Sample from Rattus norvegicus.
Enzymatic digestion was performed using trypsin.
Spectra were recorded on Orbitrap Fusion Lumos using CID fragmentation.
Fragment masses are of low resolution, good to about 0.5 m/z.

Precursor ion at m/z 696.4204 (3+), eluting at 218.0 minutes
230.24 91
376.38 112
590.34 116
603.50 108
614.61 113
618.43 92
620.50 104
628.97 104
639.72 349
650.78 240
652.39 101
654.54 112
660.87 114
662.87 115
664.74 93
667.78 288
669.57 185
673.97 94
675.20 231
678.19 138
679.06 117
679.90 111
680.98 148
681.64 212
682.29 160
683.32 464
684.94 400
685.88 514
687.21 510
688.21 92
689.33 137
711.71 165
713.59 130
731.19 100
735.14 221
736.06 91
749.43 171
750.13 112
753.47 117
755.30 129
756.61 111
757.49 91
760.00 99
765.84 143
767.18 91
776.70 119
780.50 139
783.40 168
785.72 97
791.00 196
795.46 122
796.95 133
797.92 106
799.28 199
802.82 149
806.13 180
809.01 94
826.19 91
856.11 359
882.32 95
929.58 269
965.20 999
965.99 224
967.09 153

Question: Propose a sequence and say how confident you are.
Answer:
  (+229.16)-FIQVMK(+229.16)EYLTK(+229.16): almost certain

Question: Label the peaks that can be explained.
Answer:
376.38 → y1
753.47 → y4
620.50 → y6²⁺
685.88 → y7²⁺
856.11 → y10²⁺
618.43 → b3
603.50 → b6²⁺
749.43 → b8²⁺
806.13 → b9²⁺
590.34 → y3 or a3

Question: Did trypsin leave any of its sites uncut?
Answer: Count: 1. Location: after K6.

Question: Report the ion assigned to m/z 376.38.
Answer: The signal at m/z 376.38 is annotated y1: the last residue (K), charge 1+.

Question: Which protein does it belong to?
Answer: Clathrin heavy chain 1 (Cltc, P11442), residues 1599 to 1609.

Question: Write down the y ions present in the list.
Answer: y1, y4, y6, y7 and y10.